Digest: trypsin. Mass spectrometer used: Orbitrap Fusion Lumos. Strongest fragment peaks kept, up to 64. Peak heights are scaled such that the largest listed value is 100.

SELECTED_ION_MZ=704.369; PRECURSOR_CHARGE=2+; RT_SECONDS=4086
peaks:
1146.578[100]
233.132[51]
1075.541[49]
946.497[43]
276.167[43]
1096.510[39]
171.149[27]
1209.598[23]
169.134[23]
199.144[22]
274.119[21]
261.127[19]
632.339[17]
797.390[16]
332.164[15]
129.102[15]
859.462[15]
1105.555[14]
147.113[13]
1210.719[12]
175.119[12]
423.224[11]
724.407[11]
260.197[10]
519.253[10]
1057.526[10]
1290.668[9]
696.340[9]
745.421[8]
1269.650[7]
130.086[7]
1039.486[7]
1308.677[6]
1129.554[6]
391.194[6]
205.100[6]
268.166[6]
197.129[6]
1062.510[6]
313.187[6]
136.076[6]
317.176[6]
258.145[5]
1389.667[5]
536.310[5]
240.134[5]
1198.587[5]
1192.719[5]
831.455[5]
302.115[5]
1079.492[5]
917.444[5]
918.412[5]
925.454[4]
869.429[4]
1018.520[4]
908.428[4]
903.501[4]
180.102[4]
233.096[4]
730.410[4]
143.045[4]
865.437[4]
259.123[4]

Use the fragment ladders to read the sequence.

The neutral mass calculated from the precursor m/z 704.369 and charge 2+ is 1406.723 Da.

y series from the C-terminal end, starting value H2O + H+ (19.018):
y1 147.113: +128.095 = K
y3 423.224: +276.111 = possibly E + F
y4 536.310: +113.086 = L/I
y5 696.340: +160.030 = C(+57.02)
y6 797.390: +101.050 = T
y7 925.454: +128.064 = Q
y8 1039.486: +114.032 = N
y9 1096.510: +57.024 = G
y10 1209.598: +113.088 = L/I
y11 1308.677: +99.079 = V
From: last y ion; to: whole peptide (MH+); difference: 99.05 = V

What the steps support is VVLGNQTC[Carbamidomethyl]L(276.111 Da)K; they leave the rest open. Mass does not tell L from I, so L stands for either.

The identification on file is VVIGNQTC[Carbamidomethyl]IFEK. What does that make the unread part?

276.111 = FE (calculated 276.111)
Whole peptide: calculated 1406.723 Da, measured 1406.723.

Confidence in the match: firm
Assignments: y9 at 1096.51; a2 at 171.15; y10 at 1209.60; b2 at 199.14; y6 at 797.39; y1-H2O at 129.10; y1 at 147.11; y3 at 423.22; y11-H2O at 1290.67; y5 at 696.34; y1-NH3 at 130.09; y8 at 1039.49; y11 at 1308.68; y2-H2O at 258.15; y4 at 536.31; y9-NH3 at 1079.49; y7 at 925.45; y7-NH3 at 908.43
Probable co-eluting peptide: M[Oxidation]IAESNLLQDTR [z=2] - y1 at 175.12; b2 at 261.13; y2 at 276.17; b3 at 332.16; y3 at 391.19; y4 at 519.25; y5 at 632.34; y6 at 745.42; y7 at 859.46; y8 at 946.50; y9 at 1075.54; y10 at 1146.58